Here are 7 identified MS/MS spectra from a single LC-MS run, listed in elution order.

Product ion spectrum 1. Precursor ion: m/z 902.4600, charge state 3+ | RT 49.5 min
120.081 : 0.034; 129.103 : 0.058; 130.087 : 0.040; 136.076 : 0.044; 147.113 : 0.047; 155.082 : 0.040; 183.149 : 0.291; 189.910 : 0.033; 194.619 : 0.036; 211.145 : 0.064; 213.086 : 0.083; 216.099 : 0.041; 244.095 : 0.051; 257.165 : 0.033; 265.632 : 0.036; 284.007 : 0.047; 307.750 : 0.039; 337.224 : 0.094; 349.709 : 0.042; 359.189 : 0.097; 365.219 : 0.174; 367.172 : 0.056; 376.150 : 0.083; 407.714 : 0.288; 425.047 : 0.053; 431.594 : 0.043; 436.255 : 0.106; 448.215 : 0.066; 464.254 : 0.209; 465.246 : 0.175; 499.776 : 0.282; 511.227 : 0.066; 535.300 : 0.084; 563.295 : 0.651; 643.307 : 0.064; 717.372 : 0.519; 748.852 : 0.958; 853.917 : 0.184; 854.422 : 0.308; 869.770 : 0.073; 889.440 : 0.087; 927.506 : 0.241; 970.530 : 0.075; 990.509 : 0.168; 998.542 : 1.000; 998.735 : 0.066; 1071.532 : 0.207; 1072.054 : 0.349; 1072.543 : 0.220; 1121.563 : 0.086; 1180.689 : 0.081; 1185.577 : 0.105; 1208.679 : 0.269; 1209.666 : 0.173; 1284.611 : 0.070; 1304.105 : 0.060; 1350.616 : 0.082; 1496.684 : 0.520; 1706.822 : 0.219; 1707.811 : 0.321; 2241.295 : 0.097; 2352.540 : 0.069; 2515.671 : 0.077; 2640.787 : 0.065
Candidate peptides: {"(+42.01)-GPGNPVPGPLAPLPDYMSEEKLQEK": "90%"}
Error: +6.0 ppm; Protein match: Pre-mRNA-processing-splicing factor 8 (PRPF8, Q6P2Q9)
Interpreted peaks:
y1 +K	147.11
y8	990.51
y9 +M	1121.56
y10 +Y	1284.61
y12 +PD	1496.68
y12(2+)	748.85
y14 +PL	1706.82
y14(2+)	853.92
y15(2+) +A	889.44
y19(2+)	1071.53
b13	1209.67
y1-18	129.10
y1-17	130.09
PGPL internal	365.22
PDY internal	376.15
PGPLA internal	436.26
PGNPV internal	465.25
Y immonium	136.08
y14(2+) iso1	854.42
y14 iso1	1707.81

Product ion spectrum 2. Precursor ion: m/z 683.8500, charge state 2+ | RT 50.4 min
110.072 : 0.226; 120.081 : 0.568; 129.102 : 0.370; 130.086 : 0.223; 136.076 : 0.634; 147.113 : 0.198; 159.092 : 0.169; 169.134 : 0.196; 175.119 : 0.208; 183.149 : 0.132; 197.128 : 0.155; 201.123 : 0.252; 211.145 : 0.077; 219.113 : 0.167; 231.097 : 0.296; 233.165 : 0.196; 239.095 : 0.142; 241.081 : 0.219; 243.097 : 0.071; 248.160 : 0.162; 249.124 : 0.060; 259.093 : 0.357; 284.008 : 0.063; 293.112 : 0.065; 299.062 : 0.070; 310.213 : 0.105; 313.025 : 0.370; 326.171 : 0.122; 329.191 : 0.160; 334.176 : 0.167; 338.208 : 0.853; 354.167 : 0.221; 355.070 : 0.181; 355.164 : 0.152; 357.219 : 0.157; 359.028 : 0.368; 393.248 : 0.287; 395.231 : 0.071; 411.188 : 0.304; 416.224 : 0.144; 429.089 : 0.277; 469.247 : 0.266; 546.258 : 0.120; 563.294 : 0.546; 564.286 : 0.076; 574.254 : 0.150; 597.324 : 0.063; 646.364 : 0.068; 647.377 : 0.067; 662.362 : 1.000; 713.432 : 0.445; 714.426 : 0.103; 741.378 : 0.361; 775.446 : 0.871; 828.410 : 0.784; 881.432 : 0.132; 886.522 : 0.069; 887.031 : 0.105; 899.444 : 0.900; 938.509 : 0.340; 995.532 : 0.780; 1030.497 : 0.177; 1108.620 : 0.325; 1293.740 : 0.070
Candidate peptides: {"EQ(+0.98)LGYIVFSGPR": "90%"}
Error: -5.4 ppm; Protein match: Insulin-degrading enzyme (IDE, P14735)
Interpreted peaks:
y1 +R	175.12
y3 +GP	329.19
y4 +S	416.22
y5 +F	563.29
y6 +V	662.36
y7 +I	775.45
y8 +Y	938.51
y9 +G	995.53
y10 +L	1108.62
b2 +EQ(+0.98)	259.09
b2-18	241.08
b3-18	354.17
b4-18	411.19
b5-18	574.25
a2	231.10
LGY internal	334.18
F immonium	120.08
Y immonium	136.08

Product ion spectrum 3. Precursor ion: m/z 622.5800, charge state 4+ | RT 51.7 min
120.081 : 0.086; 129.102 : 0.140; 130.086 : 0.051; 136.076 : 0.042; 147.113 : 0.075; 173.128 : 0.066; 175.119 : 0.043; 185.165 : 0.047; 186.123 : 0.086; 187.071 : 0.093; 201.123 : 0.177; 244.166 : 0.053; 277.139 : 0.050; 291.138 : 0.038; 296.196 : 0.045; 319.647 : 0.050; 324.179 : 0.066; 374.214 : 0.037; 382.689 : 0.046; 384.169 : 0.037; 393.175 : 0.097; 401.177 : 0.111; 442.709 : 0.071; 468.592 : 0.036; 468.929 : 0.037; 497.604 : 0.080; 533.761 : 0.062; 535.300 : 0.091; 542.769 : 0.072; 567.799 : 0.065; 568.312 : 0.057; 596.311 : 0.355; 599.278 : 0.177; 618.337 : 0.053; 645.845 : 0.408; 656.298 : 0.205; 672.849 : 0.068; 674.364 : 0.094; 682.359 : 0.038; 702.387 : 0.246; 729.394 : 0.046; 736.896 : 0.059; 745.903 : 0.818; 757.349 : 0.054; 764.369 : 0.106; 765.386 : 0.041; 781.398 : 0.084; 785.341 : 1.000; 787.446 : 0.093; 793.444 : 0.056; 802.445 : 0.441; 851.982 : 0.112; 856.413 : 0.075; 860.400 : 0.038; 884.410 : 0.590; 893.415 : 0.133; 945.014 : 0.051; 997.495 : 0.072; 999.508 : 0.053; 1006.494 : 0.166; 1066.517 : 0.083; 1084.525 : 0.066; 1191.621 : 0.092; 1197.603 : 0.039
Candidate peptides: {"RDEPTGEVLSLVGKLEGTRMGDK": "99%"}
Error: +4.4 ppm; Protein match: U5 small nuclear ribonucleoprotein 200 kDa helicase (SNRNP200, O75643)
Interpreted peaks:
y1 +K	147.11
y7	764.37
y7(2+)	382.69
y8 +E	893.42
y9 +L	1006.49
y10(2+) +K	567.80
y11 +G	1191.62
y11(2+)	596.31
y12(2+) +V	645.85
y13(2+) +L	702.39
y13(3+)	468.59
y14(2+) +S	745.90
y14(3+)	497.60
y15(2+) +L	802.45
y15(3+)	535.30
y16(2+) +V	851.98
y18(2+) +GE	945.01
b3 +RDE	401.18
b5 +PT	599.28
b6 +G	656.30
b7 +E	785.34
b7(2+)	393.18
b8 +V	884.41
b8(2+)	442.71
b9 +L	997.50
b10 +S	1084.53
b10(2+)	542.77
b11 +L	1197.60
y1-18	129.10
y1-17	130.09
y14-18(2+)	736.90
y15-18(2+)	793.44
b5-18(2+)	291.14
b6-18(2+)	319.65
b7-18(2+)	384.17
b10-18	1066.52
b10-18(2+)	533.76
a7	757.35
a8	856.41
LS-28 internal	173.13
GK internal	186.12
GE internal	187.07
LS internal	201.12
y13(3+) iso1	468.93

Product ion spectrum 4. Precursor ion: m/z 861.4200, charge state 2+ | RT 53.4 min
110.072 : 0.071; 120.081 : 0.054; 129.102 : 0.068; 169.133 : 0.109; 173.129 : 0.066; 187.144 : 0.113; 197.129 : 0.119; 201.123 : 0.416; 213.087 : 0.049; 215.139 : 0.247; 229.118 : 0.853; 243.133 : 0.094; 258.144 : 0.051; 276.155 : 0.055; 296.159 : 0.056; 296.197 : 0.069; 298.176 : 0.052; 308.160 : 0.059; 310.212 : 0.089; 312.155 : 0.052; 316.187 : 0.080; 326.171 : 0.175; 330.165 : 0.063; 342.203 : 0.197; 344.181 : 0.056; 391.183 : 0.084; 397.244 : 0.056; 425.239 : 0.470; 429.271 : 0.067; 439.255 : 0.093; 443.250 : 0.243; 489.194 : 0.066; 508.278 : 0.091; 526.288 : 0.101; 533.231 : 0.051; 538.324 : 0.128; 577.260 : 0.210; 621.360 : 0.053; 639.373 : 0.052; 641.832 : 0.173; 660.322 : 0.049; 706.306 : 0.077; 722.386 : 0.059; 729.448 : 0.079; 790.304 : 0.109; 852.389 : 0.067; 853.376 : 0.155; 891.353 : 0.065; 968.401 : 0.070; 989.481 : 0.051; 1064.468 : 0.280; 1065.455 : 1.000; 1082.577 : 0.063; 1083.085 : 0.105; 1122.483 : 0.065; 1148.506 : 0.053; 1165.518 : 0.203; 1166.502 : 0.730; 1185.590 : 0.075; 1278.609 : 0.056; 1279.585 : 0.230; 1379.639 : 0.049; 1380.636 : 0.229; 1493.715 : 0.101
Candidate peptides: {"VELTITPDFQ(+0.98)WDEK": "99%"}
Error: +3.4 ppm; Protein match: U5 small nuclear ribonucleoprotein 200 kDa helicase (SNRNP200, O75643)
Interpreted peaks:
y2 +EK	276.16
y3 +D	391.18
y4 +W	577.26
y5 +Q(+0.98)	706.31
y6 +F	853.38
y7 +D	968.40
y8 +P	1065.46
y8(2+)	533.23
y9 +T	1166.50
y10 +I	1279.59
y11 +T	1380.64
y12 +L	1493.72
b2 +VE	229.12
b3 +L	342.20
b4 +T	443.25
y1-18	129.10
y2-18	258.14
b4-18	425.24
b5-18	538.32
b6-18	639.37
a2	201.12
LT-28 internal	187.14
LT-18 internal	197.13
PD internal	213.09
LT internal	215.14
EL internal	243.13
TIT-18 internal	298.18
TIT internal	316.19
ELT-18 internal	326.17
ELT internal	344.18
LTIT internal	429.27
PDFQ(+0.98)WD internal	790.30
F immonium	120.08

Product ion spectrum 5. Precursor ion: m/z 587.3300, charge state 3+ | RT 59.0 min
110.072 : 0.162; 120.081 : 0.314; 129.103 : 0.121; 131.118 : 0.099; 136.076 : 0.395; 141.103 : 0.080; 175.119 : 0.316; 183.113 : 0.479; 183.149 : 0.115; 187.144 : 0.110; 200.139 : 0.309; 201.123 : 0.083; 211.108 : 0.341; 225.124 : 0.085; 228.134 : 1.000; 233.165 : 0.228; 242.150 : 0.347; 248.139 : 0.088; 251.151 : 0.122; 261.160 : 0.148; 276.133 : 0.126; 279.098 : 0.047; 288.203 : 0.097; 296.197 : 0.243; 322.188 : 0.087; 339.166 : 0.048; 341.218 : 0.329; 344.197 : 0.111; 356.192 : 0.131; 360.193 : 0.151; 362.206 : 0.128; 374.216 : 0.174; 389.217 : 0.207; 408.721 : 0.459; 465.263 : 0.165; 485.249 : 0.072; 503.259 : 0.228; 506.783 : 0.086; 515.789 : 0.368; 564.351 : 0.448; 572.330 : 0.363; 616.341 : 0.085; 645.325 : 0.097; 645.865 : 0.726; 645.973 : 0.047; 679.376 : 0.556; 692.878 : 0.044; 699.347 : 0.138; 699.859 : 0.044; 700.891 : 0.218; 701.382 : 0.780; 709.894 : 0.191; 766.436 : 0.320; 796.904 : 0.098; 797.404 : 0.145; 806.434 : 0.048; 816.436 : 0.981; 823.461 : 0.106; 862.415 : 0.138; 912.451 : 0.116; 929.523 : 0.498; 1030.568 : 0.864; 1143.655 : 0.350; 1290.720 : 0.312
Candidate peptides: {"LNLQFLTLHDYLLR via the M+1 peak": "90%"}
Protein match: RNA helicase aquarius (AQR, O60306)
Interpreted peaks:
y1 +R	175.12
y2 +L	288.20
y4 +YL	564.35
y5 +D	679.38
y6 +H	816.44
y6(2+)	408.72
y7 +L	929.52
y7(2+)	465.26
y8 +T	1030.57
y8(2+)	515.79
y9 +L	1143.66
y9(2+)	572.33
y10 +F	1290.72
y10(2+)	645.87
y11(2+) +Q	709.89
y12(2+) +L	766.44
y13(2+) +N	823.46
b2 +LN	228.13
b3 +L	341.22
b5 +QF	616.34
y8-18(2+)	506.78
y11-18(2+)	700.89
y11-17(2+)	701.38
b2-17	211.11
a2	200.14
FL-28 internal	233.17
LQ internal	242.15
QF-28 internal	248.14
LH internal	251.15
FL internal	261.16
QF internal	276.13
DY internal	279.10
FLT-18 internal	344.20
NLQ internal	356.19
FLT internal	362.21
LQF internal	389.22
NLQF internal	503.26
H immonium	110.07
F immonium	120.08
Y immonium	136.08

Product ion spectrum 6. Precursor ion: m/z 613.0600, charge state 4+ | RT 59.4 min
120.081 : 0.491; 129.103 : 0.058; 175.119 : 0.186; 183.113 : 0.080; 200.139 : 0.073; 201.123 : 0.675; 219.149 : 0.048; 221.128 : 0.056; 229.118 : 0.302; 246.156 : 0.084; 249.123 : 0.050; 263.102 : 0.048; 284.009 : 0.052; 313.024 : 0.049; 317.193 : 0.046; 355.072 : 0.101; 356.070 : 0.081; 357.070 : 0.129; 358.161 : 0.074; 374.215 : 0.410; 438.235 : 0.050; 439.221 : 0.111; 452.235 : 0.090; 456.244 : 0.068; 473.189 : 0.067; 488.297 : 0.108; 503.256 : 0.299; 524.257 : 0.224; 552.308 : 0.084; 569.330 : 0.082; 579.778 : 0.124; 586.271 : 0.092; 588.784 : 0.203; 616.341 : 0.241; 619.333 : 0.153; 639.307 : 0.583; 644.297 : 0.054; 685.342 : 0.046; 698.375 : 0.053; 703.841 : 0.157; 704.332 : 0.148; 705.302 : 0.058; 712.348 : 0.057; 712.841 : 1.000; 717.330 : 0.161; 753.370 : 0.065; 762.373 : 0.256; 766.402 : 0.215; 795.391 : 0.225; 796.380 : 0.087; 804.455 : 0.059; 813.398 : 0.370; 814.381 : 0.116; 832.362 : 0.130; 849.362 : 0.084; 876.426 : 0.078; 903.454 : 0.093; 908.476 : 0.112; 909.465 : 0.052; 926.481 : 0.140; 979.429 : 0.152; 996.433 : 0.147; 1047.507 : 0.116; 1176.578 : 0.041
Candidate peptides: {"QVLDLEDLVFTQ(+0.98)GSHFMANKR": "99%"}
Error: +0.1 ppm; Protein match: U5 small nuclear ribonucleoprotein 200 kDa helicase (SNRNP200, O75643)
Interpreted peaks:
y1 +R	175.12
y4 +ANK	488.30
y5 +M	619.33
y6 +F	766.40
y7 +H	903.45
y7(2+)	452.24
y9 +GS	1047.51
y9(2+)	524.26
y10(2+) +Q(+0.98)	588.78
y11(2+) +T	639.31
y12(2+) +F	712.84
y13(2+) +V	762.37
y15(2+) +DL	876.43
b4	456.24
b5 +L	569.33
b6 +E	698.38
b7 +D	813.40
b8 +L	926.48
y10-18(2+)	579.78
y12-18(2+)	703.84
y12-17(2+)	704.33
y13-18(2+)	753.37
b4-18	438.24
b4-17	439.22
b5-17	552.31
b7-18	795.39
b7-17	796.38
b8-18	908.48
b8-17	909.47
a2	200.14
LD-28 internal	201.12
FT-28 internal	221.13
LD internal	229.12
FT internal	249.12
DLE internal	358.16
DLED internal	473.19
F immonium	120.08

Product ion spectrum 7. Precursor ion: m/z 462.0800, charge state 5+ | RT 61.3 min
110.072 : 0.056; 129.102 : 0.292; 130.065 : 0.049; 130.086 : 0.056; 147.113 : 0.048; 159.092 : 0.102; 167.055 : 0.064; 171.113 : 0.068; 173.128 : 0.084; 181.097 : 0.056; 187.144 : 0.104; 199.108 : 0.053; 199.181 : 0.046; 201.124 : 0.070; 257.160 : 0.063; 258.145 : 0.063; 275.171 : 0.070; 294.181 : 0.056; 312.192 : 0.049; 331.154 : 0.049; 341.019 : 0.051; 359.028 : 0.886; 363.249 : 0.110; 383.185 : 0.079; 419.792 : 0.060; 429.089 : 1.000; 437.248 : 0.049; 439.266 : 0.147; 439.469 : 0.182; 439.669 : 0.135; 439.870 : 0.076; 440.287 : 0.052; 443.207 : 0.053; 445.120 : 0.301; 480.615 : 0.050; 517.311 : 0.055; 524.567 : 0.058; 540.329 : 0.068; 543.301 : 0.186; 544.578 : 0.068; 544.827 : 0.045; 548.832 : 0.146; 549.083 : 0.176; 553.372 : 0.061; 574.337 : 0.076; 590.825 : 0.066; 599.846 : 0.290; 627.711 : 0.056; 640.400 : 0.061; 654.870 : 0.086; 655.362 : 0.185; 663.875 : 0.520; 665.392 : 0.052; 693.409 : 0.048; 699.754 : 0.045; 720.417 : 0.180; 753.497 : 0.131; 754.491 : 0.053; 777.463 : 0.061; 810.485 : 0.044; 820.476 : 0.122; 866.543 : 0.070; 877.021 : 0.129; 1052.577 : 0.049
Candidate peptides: {"IPTLKISLIQIFRAHLWQK via the M+1 peak": "90%"}
Protein match: Pre-mRNA-processing-splicing factor 8 (PRPF8, Q6P2Q9)
Interpreted peaks:
y1 +K	147.11
y2 +Q	275.17
y4 +LW	574.34
y8(2+)	543.30
y9(2+) +I	599.85
y10(2+) +Q	663.88
y11(2+) +I	720.42
y11(3+)	480.62
y13(2+) +SL	820.48
y14(2+) +I	877.02
y15(3+) +K	627.71
y18(5+) +PTL	439.27
b3 +IPT	312.19
b5 +LK	553.37
b15(2+)	866.54
y1-18	129.10
y1-17	130.09
y2-18	257.16
y2-17	258.15
y10-17(2+)	655.36
b3-18	294.18
PTLK internal	440.29
PTLKIS internal	640.40
H immonium	110.07
W immonium	159.09
y18(5+) iso1	439.47
y18(5+) iso2	439.67
y18(5+) iso3	439.87

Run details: The sample was taken from Homo sapiens. For digestion, trypsin was used. Ion dissociation was performed by HCD.